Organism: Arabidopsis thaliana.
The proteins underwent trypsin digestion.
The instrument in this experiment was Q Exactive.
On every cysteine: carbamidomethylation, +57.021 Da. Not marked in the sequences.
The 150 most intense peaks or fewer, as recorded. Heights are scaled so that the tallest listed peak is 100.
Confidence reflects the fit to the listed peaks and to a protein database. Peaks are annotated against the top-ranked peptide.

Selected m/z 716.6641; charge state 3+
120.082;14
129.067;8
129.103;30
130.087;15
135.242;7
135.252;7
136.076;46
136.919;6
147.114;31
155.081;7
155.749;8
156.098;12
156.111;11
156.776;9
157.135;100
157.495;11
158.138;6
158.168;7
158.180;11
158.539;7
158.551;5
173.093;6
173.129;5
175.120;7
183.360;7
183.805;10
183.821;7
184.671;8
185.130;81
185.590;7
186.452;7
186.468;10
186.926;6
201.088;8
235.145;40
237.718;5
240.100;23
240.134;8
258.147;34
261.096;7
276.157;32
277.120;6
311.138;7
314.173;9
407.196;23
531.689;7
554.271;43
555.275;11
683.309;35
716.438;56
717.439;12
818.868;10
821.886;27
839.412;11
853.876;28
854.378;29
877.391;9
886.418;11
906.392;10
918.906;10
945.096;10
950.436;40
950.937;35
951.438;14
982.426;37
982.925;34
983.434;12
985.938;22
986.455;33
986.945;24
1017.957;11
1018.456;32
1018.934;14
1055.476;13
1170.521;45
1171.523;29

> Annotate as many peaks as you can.
157.14 → a2
185.13 → b2
136.08 → immonium Y
554.27 → y4
950.44 → y15-CH4SO++
982.43 → y15++
950.94 → y15-CH4SO++ M+1
683.31 → y5
982.93 → y15++ M+1
258.15 → y2-H2O
276.16 → y2
147.11 → y1
129.10 → y1-H2O
854.38 → y13++ M+1
853.88 → y13++
407.20 → y3
130.09 → y1-NH3
120.08 → immonium F
951.44 → y15-CH4SO++ M+2
983.43 → y15++ M+2
555.28 → y4 M+1
1017.96 → y16++
314.17 → b3
201.09 → internal AE
277.12 → internal EF
158.14 → a2 M+1
173.09 → internal AE-CO

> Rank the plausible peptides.
* LAEQAERYEEM[Oxidation]VEFMEK, probability 0.99